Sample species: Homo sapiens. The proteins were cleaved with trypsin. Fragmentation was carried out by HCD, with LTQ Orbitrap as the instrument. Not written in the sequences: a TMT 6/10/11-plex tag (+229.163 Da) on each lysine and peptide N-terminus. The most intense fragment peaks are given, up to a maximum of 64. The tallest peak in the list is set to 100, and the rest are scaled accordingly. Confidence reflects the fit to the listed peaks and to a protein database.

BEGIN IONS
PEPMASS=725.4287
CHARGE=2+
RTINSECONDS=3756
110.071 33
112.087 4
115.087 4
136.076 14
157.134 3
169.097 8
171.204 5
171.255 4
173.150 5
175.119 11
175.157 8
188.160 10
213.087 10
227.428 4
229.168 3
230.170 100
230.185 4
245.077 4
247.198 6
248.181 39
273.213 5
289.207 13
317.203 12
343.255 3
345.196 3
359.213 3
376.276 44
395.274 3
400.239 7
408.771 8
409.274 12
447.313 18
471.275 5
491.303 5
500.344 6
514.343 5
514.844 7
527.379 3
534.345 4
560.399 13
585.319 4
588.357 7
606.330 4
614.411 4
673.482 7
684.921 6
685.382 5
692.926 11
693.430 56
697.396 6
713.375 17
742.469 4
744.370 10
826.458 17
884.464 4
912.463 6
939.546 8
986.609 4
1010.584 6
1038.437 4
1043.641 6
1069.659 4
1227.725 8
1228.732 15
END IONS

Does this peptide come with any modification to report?
Affirmative: oxidation on M2.

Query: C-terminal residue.
K, lysine.

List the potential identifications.
SM(+15.99)ANQLLAK
Est. probability: 99%

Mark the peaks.
whole tag = 230.170; a1+ = 289.207; b1+ = 317.203; y1+ = 376.276; b2-CH4SO+ = 400.239; y2+ = 447.313; b3-CH4SO+ = 471.275; y3+ = 560.399; b4-CH4SO+ = 585.319; y4+ = 673.482; p-CH4SO++ = 693.430; b5-CH4SO+ = 713.375; b6-CH4SO+ = 826.458; b7-CH4SO+ = 939.546; b8-CH4SO+ = 1010.584; y8-CH4SO+ = 1069.659
Likely also present: LALSQNQQSSGAAGPTGK, 3+, precursor 725.07. Ions: b3+ = 527.379; y3+ = 534.345; b4+ = 614.411; b5+ = 742.469